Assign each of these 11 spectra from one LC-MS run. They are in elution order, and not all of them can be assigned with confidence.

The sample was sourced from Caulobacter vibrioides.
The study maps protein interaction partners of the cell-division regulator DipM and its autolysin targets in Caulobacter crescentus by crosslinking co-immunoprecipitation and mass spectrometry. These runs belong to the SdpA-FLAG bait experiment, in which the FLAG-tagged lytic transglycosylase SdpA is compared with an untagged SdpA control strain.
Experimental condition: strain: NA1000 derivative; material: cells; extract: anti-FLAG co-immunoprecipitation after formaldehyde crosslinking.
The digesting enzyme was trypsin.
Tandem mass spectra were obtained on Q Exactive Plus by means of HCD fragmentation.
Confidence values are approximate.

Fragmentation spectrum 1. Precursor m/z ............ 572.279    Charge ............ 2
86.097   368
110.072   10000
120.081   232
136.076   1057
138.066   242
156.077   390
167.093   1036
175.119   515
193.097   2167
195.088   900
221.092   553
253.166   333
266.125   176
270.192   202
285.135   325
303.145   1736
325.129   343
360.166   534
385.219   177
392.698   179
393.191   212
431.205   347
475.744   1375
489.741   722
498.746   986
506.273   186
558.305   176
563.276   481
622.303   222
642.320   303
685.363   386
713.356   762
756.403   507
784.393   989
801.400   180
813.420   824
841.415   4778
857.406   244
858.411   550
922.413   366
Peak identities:
| m/z | ion |
|---|---|
| 303.15 | y2 +HF |
| 360.17 | y3 +G |
| 431.21 | y4 +A |
| 270.19 | b2 +LR |
| 385.22 | b3 +D |
| 642.32 | b6 +ADA |
| 713.36 | b7 +A |
| 784.39 | b8 +A |
| 392.70 | b8++ |
| 841.42 | b9 +G |
| 489.74 | b10++ +H |
| 285.14 | y2-H2O |
| 253.17 | b2-NH3 |
| 685.36 | a7 |
| 756.40 | a8 |
| 813.42 | a9 |
| 563.28 | p-H2O++ |
| 167.09 | internal GH-CO |
| 195.09 | internal GH |
| 266.13 | internal AGH |
| 86.10 | L/I immonium |
| 110.07 | H immonium |
| 120.08 | F immonium |
Leading candidate: LRDADAAAGHF
Estimated confidence: near certain
Elemental formula: C49H74N16O16
Bond coverage: 7 of 10
Specificity: one end was not made by the enzyme

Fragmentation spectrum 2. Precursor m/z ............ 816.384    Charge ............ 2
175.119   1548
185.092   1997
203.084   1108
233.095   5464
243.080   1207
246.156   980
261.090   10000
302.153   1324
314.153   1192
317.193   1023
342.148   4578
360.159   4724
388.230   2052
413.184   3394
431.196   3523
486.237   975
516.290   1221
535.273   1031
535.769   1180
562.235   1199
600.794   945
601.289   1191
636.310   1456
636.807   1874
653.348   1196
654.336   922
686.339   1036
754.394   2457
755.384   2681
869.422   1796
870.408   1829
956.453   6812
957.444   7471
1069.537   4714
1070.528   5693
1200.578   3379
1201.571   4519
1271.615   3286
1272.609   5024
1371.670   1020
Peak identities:
| m/z | ion |
|---|---|
| 175.12 | y1 +R |
| 246.16 | y2 +A |
| 317.19 | y3 +A |
| 388.23 | y4 +A |
| 516.29 | y5 +Q |
| 653.35 | y6 +H |
| 754.39 | y7 +T |
| 869.42 | y8 +D |
| 956.45 | y9 +S |
| 1069.54 | y10 +L |
| 535.27 | y10++ |
| 1200.58 | y11 +M |
| 600.79 | y11++ |
| 1271.62 | y12 +A |
| 636.31 | y12++ |
| 261.09 | b2 +EM |
| 360.16 | b3 +V |
| 431.20 | b4 +A |
| 562.24 | b5 +M |
| 243.08 | b2-H2O |
| 342.15 | b3-H2O |
| 413.18 | b4-H2O |
| 233.10 | a2 |
| 203.08 | internal AM |
| 302.15 | internal MVA |
| 636.81 | y12++ isotope |
| 1272.61 | y12 isotope |
Leading candidate: EMVAMLSDTHQAAAR with an M+1 precursor
Estimated confidence: long shot
Not ruled out: EMVAMLSDTHQ(deam)AAAR - long shot
A deamidated peptide is hard to tell from a heavier isotope of the unmodified one.

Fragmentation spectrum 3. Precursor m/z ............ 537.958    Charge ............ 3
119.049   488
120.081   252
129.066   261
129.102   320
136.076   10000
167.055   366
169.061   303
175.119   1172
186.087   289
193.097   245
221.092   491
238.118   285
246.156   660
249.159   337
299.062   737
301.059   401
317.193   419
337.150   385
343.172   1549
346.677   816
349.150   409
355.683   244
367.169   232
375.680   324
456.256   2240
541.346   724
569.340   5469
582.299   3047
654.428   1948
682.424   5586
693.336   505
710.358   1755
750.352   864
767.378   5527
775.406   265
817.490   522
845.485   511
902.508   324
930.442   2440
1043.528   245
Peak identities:
| m/z | ion |
|---|---|
| 175.12 | y1 +R |
| 246.16 | y2 +A |
| 317.19 | y3 +A |
| 582.30 | y6 +Q(-nh3)GP |
| 710.36 | y7 +Q |
| 355.68 | y7++ |
| 767.38 | y8 +G |
| 930.44 | y9 +Y |
| 1043.53 | y10 +L |
| 343.17 | b3 +RAD |
| 456.26 | b4 +I |
| 569.34 | b5 +L |
| 682.42 | b6 +L |
| 845.49 | b7 +Y |
| 902.51 | b8 +G |
| 693.34 | y7-NH3 |
| 750.35 | y8-NH3 |
| 375.68 | y8-NH3++ |
| 541.35 | a5 |
| 654.43 | a6 |
| 817.49 | a7 |
| 169.06 | internal Q(-nh3)G |
| 186.09 | internal GQ |
| 193.10 | internal YG-CO |
| 221.09 | internal YG |
| 337.15 | internal Q(-nh3)GPA |
| 349.15 | internal YGQ |
| 136.08 | Y immonium |
Leading candidate: RADILLYGQQ(-nh3)GPAAR
Estimated confidence: toss-up
Not ruled out: RADILLYGQ(-nh3)QGPAAR - long shot
Localization is not certain.

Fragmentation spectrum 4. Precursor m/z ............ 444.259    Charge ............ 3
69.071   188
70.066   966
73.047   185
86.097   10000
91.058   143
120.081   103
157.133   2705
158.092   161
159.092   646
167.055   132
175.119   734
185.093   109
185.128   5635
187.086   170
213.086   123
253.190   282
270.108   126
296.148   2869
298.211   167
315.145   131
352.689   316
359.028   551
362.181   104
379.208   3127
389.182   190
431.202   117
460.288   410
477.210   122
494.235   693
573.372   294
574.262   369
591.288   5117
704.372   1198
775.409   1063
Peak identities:
| m/z | ion |
|---|---|
| 175.12 | y1 +R |
| 379.21 | y3 +GF |
| 494.24 | y4 +D |
| 591.29 | y5 +P |
| 296.15 | y5++ |
| 704.37 | y6 +L |
| 352.69 | y6++ |
| 775.41 | y7 +A |
| 158.09 | y1-NH3 |
| 362.18 | y3-NH3 |
| 477.21 | y4-NH3 |
| 574.26 | y5-NH3 |
| 157.13 | internal IA-CO |
| 185.09 | internal PD-CO |
| 185.13 | internal IA |
| 213.09 | internal PD |
| 270.11 | internal PDG |
| 298.21 | internal IAL |
| 70.07 | P immonium |
| 86.10 | L/I immonium |
| 120.08 | F immonium |
Leading candidate: KGQKIALPDGFR with an M+1 precursor
Estimated confidence: near certain
Elemental formula: C60H100N18O16
Bond coverage: 6 of 11

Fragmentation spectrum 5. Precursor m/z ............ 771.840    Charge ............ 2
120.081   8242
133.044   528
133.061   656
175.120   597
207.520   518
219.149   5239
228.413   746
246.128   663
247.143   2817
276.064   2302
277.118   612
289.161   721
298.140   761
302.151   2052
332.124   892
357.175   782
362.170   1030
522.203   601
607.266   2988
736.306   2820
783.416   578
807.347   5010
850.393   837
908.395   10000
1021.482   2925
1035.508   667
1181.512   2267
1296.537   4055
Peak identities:
| m/z | ion |
|---|---|
| 175.12 | y1 +R |
| 607.27 | y5 |
| 736.31 | y6 +E |
| 807.35 | y7 +A |
| 908.40 | y8 +T |
| 1021.48 | y9 +L |
| 1181.51 | y10 +C(cam) |
| 1296.54 | y11 +D |
| 247.14 | b2 +VF |
| 362.17 | b3 +D |
| 522.20 | b4 +C(cam) |
| 219.15 | a2 |
| 276.06 | internal DC(cam) |
| 120.08 | F immonium |
| 133.04 | C(cam) immonium |
Leading candidate: VFDC(cam)LTAEMN(-nh3)GFR
Estimated confidence: likely

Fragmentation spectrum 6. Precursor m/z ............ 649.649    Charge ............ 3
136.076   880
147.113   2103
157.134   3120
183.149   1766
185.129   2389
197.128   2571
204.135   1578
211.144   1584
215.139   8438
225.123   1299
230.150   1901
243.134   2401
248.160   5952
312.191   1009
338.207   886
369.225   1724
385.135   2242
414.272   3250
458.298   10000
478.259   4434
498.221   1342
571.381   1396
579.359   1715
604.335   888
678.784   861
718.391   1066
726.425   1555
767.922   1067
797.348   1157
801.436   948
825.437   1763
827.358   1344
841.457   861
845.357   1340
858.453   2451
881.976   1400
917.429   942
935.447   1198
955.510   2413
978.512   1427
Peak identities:
| m/z | ion |
|---|---|
| 147.11 | y1 +K |
| 248.16 | y2 +T |
| 458.30 | y4 +PI |
| 571.38 | y5 +I |
| 801.44 | y7 +DD |
| 858.45 | y8 +G |
| 955.51 | y9 +P |
| 478.26 | y9++ |
| 845.36 | b7 |
| 230.15 | y2-H2O |
| 827.36 | b7-H2O |
| 183.15 | internal IP-CO |
| 197.13 | internal IT-H2O |
| 211.14 | internal IP |
| 215.14 | internal IT |
| 312.19 | internal PIT |
| 385.14 | internal PGDD |
| 498.22 | internal PGDDI |
| 136.08 | Y immonium |
Leading candidate: ELLSSYQFPGDDIPITK with an aluminium ion in place of three protons (+23.958 Da); the site is not settled
Estimated confidence: very likely

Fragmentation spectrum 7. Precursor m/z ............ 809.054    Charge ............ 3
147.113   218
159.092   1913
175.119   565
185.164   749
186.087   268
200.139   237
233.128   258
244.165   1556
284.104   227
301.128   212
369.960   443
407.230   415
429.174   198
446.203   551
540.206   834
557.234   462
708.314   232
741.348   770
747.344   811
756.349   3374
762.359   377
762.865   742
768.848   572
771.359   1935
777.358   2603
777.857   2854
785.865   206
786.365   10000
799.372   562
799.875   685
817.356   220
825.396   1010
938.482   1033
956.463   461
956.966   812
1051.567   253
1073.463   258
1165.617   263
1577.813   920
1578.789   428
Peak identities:
| m/z | ion |
|---|---|
| 147.11 | y1 +K |
| 244.17 | y2 +P |
| 407.23 | y3 +Y |
| 825.40 | y7 |
| 938.48 | y8 +I |
| 1051.57 | y9 +I |
| 1165.62 | y10 +N |
| 186.09 | b2 +QG |
| 429.17 | b4 +EN |
| 557.23 | b5 +Q |
| 817.36 | b7 +PY |
| 1073.46 | b10 +GQA |
| 540.21 | b5-NH3 |
| 446.20 | internal QPYG |
| 159.09 | W immonium |
Leading candidate: QGENQPYGQAWNIITESTYPK with an M+1 precursor
Estimated confidence: near certain
Elemental formula: C108H158N28O36
Bond coverage: 12 of 20

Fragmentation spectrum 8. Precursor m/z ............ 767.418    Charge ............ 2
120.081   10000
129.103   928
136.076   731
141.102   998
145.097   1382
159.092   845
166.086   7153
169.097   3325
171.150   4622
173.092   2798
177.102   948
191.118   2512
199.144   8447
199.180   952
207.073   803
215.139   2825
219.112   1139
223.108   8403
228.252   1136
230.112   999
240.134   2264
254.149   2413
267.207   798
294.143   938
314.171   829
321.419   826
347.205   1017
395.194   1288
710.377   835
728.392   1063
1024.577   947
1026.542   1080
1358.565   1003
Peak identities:
| m/z | ion |
|---|---|
| 166.09 | y1 +F |
| 223.11 | y2 +G |
| 294.14 | y3 +A |
| 395.19 | y4 +T |
| 199.14 | b2 +VV |
| 728.39 | b9 |
| 710.38 | b9-H2O |
| 171.15 | a2 |
| 145.10 | internal TA-CO |
| 173.09 | internal TA |
| 215.14 | internal IT |
| 230.11 | internal TAG |
| 120.08 | F immonium |
Leading candidate: VVITGGGSGIGAGLTAGF
Estimated confidence: very likely
Elemental formula: C68H112N18O22
Bond coverage: 6 of 17
Specificity: one end was not made by the enzyme

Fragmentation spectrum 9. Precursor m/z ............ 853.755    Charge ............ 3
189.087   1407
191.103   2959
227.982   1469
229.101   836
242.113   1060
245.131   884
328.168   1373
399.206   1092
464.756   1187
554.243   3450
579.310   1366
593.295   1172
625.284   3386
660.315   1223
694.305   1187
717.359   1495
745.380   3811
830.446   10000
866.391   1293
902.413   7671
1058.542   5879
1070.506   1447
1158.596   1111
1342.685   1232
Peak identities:
| m/z | ion |
|---|---|
| 191.10 | y2 +TA |
| 902.41 | y9 |
| 1070.51 | y11 +PA |
| 717.36 | b7 |
| 830.45 | b8 +L |
| 1058.54 | b10 +PM |
| 579.31 | b11++ +V |
| 1342.69 | b13 +AN |
| 745.38 | b14++ +F |
| 189.09 | internal ST |
| 229.10 | internal PM |
| 245.13 | internal FP |
| 328.17 | internal PMV |
| 399.21 | internal PMVA |
| 554.24 | internal PPTEE |
| 593.30 | internal PAPPTE |
| 625.28 | internal PPTEEA |
| 660.32 | internal PMVANF |
Leading candidate: KGMDTLALPMVANFPAPPTEEASTA
Estimated confidence: very likely
Elemental formula: C112H179N27O37S2
Bond coverage: 8 of 24
Specificity: one end was not made by the enzyme

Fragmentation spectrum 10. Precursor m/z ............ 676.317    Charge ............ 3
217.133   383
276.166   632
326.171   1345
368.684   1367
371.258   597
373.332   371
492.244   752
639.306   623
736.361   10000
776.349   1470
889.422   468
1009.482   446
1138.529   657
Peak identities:
| m/z | ion |
|---|---|
| 276.17 | y2 +TR |
| 492.24 | y4 +SE |
| 639.31 | y5 +F |
| 736.36 | y6 +P |
| 368.68 | y6++ |
| 1009.48 | y8 +C(cam)I |
| 1138.53 | y9 +E |
| 776.35 | b7 |
| 889.42 | b8 +I |
| 326.17 | internal DPL |
Leading candidate: STDPLDFIEC(cam)IPFSETR
Estimated confidence: very likely
Elemental formula: C89H135N21O31S
Bond coverage: 7 of 16
Specificity: one end was not made by the enzyme

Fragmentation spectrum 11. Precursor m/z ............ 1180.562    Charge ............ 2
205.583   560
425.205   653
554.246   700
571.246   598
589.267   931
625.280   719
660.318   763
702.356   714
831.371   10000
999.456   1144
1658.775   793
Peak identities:
| m/z | ion |
|---|---|
| 831.37 | y8 |
| 999.46 | y10 +PA |
| 1658.78 | y16 |
| 589.27 | b6 |
| 702.36 | b7 +L |
| 571.25 | b6-H2O |
| 425.21 | internal PPTE |
| 554.25 | internal PPTEE |
| 625.28 | internal PPTEEA |
| 660.32 | internal PMVANF |
Leading candidate: GMDTLALPMVANFPAPPTEEAST
Estimated confidence: toss-up